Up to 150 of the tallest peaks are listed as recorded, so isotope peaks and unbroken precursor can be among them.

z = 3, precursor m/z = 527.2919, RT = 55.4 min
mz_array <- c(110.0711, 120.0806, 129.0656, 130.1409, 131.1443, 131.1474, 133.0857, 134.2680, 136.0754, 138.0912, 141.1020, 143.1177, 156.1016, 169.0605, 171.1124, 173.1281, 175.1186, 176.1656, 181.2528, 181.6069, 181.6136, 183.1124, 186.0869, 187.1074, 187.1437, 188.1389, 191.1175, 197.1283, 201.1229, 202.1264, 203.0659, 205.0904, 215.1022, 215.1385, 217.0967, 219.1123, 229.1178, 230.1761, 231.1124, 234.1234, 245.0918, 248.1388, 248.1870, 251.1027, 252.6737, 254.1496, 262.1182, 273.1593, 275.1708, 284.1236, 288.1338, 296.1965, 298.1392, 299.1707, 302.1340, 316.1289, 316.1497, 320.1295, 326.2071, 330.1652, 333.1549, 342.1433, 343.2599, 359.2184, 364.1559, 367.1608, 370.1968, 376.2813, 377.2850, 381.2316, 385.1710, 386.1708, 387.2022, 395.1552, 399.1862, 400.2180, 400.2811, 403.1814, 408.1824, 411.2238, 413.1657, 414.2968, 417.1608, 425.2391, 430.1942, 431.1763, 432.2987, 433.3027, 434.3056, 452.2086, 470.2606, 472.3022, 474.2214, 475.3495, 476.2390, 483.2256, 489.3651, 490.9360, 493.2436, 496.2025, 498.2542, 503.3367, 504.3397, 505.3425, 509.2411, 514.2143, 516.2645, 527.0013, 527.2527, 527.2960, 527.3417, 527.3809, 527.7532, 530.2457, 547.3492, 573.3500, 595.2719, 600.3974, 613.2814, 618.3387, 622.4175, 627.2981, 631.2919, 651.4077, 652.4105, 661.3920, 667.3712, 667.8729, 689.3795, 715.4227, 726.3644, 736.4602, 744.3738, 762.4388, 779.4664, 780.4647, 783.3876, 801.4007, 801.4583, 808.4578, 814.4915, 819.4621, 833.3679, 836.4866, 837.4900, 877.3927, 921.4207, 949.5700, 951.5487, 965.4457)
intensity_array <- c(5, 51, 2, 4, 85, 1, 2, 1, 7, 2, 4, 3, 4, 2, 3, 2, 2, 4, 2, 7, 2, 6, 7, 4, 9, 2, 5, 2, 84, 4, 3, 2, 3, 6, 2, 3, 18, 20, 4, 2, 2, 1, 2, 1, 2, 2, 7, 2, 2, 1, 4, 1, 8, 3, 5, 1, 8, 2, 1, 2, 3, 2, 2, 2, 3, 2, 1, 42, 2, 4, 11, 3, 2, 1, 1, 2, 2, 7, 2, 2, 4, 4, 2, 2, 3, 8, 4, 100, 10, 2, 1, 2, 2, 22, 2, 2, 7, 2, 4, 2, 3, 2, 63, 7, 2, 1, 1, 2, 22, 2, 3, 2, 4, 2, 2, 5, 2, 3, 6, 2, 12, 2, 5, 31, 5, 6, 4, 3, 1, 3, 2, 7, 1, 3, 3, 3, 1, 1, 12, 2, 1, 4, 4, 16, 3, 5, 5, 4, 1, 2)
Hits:
* DLSDVTLGQFAGK(tmt), probability 99%
Modified residues: a TMT 6/10/11-plex tag on K13
Formula: C67[13C]4H115N16[15N]O23
Calculated monoisotopic mass: 1578.8456 Da
Precursor error: +5.2 ppm
Intensity explained: 67%
Bonds covered: 11 of 12
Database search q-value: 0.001
Protein match: Thiol peroxidase (tpx, P0A864)
Protein positions: 34-46
Residues the ladder does not order: D1-L2
Peaks accounted for:
120.0806 → immonium F
129.0656 → internal AG
130.1409 → reporter
131.1443 → reporter
131.1474 → reporter
143.1177 → internal LG-CO
171.1124 → internal LG
186.0869 → internal GQ
187.1074 → internal DV-CO
187.1437 → internal TL-CO
191.1175 → internal FA-CO
197.1283 → internal TL-H2O
201.1229 → a_2
202.1264 → a_2 iso1
203.0659 → internal SD
215.1022 → internal DV
215.1385 → internal TL
219.1123 → internal FA
229.1178 → b_2
252.6737 → y_3^2+
284.1236 → internal SDV-H2O
298.1392 → b_3-H2O
299.1707 → internal LGQ
302.1340 → internal SDV
316.1497 → b_3
326.2071 → y_4^2+
333.1549 → internal GQF
376.2813 → y_1
377.2850 → y_1 iso1
400.2180 → internal TLGQ
403.1814 → a_4
413.1657 → b_4-H2O
431.1763 → b_4
433.3027 → y_2
434.3056 → y_2 iso1
504.3397 → y_3
505.3425 → y_3 iso1
530.2457 → b_5
613.2814 → b_6-H2O
631.2919 → b_6
651.4077 → y_4
652.4105 → y_4 iso1
667.3712 → y_11-H2O^2+
667.8729 → y_11-H2O^2+ iso1
726.3644 → b_7-H2O
744.3738 → b_7
762.4388 → y_5-NH3
779.4664 → y_5
780.4647 → y_5 iso1
783.3876 → b_8-H2O
801.4007 → b_8
819.4621 → y_6-NH3
836.4866 → y_6
837.4900 → y_6 iso1
949.5700 → y_7

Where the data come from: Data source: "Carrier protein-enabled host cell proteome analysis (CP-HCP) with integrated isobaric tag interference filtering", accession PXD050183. Source species: Escherichia coli. DH5-alpha E. coli grown in LB, lysed, trypsin-digested, TMT-labelled and multiplexed with varying carrier proteome and BSA; analysed on Orbitrap Fusion by data-dependent MS2 or SPS-MS3 with real-time search. Sample conditions: strain: DH5-alpha; material: cell lysate digest; medium: LB broth. The digestion used trypsin. Data were collected with HCD fragmentation on Orbitrap Fusion.